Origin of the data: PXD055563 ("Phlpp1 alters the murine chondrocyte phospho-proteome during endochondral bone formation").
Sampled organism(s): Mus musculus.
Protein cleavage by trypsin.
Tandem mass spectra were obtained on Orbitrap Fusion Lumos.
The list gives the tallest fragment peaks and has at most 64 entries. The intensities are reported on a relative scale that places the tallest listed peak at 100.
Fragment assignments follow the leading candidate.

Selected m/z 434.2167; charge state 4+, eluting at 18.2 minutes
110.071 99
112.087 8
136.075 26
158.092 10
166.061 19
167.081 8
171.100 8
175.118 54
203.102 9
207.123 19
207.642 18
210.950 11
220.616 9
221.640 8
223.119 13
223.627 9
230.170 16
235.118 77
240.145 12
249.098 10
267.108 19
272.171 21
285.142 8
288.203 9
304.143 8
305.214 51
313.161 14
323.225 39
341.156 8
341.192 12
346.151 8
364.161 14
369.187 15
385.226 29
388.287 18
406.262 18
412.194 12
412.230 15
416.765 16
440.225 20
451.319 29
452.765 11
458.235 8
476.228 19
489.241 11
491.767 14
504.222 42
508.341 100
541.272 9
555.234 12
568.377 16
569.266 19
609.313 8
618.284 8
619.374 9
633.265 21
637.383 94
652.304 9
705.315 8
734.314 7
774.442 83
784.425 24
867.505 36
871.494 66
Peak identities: 451.319 = y1+ | 508.341 = y2+ | 637.383 = y3+ | 774.442 = y4+ | 871.494 = y5+ | 304.143 = b2+ | 504.222 = b4+ | 633.265 = b5+ | 734.314 = b6+ | 619.374 = y3-H2O+ | 491.767 = y6-H2O++ | 240.145 = b2-CH4SO+ | 369.187 = b3-CH4SO+ | 440.225 = b4-CH4SO+ | 569.266 = b5-CH4SO+ | 476.228 = a4+ | 346.151 = internal EPH-H2O | 364.161 = internal EPH | 110.071 = imm H | 112.087 = imm R-NH3 | 305.214 = intact tag
Candidate: M(ox)REAETEPHEGK(tmtpro) (high)
Formula: C65[13C]7H117N19[15N]2O26S
Precursor mass error: +0.1 ppm
Intensity explained: 51%
Cleavages seen: 9 of 11
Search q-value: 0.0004
Protein match: Protein BUD31 homolog (Bud31, Q6PGH1)
Residues: 29-40
Organism: Mus musculus
Residues the ladder does not order: M1-R2, E3-A4